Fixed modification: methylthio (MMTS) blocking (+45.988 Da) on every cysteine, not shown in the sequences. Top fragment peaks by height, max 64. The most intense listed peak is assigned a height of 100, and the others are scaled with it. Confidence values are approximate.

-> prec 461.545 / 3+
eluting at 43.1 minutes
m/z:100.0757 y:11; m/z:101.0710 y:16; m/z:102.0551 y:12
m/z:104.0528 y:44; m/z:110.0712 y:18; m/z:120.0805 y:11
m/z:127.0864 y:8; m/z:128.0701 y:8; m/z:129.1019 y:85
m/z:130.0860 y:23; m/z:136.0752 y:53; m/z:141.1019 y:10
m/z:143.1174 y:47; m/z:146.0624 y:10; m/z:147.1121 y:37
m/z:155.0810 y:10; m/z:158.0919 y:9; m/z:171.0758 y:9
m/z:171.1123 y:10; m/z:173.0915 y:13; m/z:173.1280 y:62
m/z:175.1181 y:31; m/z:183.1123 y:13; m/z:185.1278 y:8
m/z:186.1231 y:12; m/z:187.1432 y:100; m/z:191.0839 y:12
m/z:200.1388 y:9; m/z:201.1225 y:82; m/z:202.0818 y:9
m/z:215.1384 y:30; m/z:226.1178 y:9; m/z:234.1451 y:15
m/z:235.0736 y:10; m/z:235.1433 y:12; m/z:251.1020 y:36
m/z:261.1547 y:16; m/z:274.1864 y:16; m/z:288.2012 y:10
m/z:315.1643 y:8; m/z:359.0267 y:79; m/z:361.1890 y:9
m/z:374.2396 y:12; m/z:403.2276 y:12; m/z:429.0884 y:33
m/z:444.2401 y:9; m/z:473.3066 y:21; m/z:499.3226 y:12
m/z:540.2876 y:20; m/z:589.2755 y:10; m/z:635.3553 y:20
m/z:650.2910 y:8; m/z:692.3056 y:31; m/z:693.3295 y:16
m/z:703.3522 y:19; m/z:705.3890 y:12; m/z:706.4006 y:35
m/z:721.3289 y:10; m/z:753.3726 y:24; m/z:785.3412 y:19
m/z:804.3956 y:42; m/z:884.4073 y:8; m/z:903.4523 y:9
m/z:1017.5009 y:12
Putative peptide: M(+15.99)SMNVTYHEVR [fair]; else MSM(+15.99)NVTYHEVR [speculative]
Protein match: Translation initiation factor eIF2B subunit epsilon (GCD6, P32501)
Residues: 575-585
Labelled peaks (top candidate): 102.0551 -> E immonium | 104.0528 -> M immonium | 110.0712 -> H immonium | 136.0752 -> Y immonium | 158.0919 -> y1-NH3 | 171.0758 -> b2-CH4SO | 175.1181 -> y1 | 235.0736 -> b2 | 274.1864 -> y2 | 315.1643 -> NVT internal | 403.2276 -> y3 | 540.2876 -> y4 | 703.3522 -> y5 | 804.3956 -> y6 | 1017.5009 -> y8

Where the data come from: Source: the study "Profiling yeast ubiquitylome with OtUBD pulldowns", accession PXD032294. Taxonomy: Saccharomyces cerevisiae. Sample details: material: whole cell lysate, affinity pulldown eluate; medium: YPD; time: mid-exponential phase. Protein digestion was performed with trypsin. These spectra were measured on Q Exactive.